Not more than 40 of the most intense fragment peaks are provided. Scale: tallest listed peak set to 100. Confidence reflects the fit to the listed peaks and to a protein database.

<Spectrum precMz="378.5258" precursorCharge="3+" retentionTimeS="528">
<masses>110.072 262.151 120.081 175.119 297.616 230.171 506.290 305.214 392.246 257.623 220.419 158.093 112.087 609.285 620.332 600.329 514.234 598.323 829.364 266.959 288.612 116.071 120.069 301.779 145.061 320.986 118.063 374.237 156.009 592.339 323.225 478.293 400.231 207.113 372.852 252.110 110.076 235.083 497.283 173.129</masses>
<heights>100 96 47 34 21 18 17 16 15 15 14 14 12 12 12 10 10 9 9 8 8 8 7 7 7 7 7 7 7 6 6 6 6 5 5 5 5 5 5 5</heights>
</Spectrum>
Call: (tmtpro)-SNNHDSR
Est. probability: 0.95
Modified residues: a TMTpro tag on the N-terminus
Elemental formula: C38[13C]7H73N15[15N]2O17
Error: +0.9 ppm
Matched intensity: 59%
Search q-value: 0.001
Residues whose order the peaks leave open: H4-D5
What each peak is: 175.119: y1 +R, 262.151: y2 +S, 514.234: y4 +HD, 257.623: y4^2, 392.246: b1 +(tmtpro)-S, 506.290: b2 +N, 620.332: b3 +N, 158.093: y1-NH3, 478.293: a2, 592.339: a3, 372.852: precursor-NH3^3, 252.110: int. NH, 110.072: Imm-H, 112.087: Imm-R-NH3, 305.214: whole tag

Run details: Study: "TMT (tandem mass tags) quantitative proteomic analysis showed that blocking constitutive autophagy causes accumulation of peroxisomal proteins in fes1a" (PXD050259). organism=Arabidopsis thaliana. Sample details: material: seedlings; medium: MS solid medium. Cleaved with trypsin. Tandem mass spectra were obtained on Q Exactive HF by means of HCD fragmentation.